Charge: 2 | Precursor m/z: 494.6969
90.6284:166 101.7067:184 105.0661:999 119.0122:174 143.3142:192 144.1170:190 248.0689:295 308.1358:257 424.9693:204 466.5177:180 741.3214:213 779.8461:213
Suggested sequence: SC[Carbamidomethyl]NFDM[Oxidation]AK, probability 60%
Peak assignments: 248.0689 is b2 | 741.3214 is y6

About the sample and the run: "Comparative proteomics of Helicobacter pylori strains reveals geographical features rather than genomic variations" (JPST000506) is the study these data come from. Sample details: organism: Helicobacter pylori. Digestion was done with trypsin.